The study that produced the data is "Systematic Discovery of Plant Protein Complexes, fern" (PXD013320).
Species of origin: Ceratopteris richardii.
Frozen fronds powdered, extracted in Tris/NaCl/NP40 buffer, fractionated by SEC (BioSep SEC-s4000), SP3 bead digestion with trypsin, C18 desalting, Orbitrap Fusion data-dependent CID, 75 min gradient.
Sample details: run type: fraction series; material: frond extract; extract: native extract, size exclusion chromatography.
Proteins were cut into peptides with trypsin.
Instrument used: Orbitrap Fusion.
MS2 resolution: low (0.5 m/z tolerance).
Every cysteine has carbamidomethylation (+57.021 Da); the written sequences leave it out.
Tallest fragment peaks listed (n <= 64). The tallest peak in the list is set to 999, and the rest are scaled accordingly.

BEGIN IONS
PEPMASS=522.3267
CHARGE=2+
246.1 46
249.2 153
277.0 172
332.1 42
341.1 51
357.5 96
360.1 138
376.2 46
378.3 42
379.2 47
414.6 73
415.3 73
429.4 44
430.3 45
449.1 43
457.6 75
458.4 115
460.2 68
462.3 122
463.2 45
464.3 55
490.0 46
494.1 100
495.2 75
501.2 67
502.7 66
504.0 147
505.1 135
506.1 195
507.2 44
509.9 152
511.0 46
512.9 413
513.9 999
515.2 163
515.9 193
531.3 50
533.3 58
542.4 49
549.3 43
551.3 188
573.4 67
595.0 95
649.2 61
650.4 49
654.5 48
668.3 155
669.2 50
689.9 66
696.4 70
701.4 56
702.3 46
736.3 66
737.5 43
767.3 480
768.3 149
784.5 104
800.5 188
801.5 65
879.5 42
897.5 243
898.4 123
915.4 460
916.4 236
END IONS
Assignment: KDVQISLLK
Confidence: very high
Modifications: none; Chemical formula: C47H86N12O14; Mass error: +0.2 ppm; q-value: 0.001; Protein: Carboxypeptidase (KP509_07G068100, A0A8T2UD93); Residues: 324-332; Species: Ceratopteris richardii; Neutral mass: 1042.639 Da; Residues the ladder does not order: S6-L7
Annotated peaks:
460.2	y4
573.4	y5 +I
701.4	y6 +Q
800.5	y7 +V
915.4	y8 +D
458.4	y8^2
784.5	b7
897.5	b8 +L
767.3	b7-NH3
879.5	b8-H2O
512.9	p-H2O^2
768.3	b7-NH3 isotope
801.5	y7 isotope
898.4	b8 isotope
916.4	y8 isotope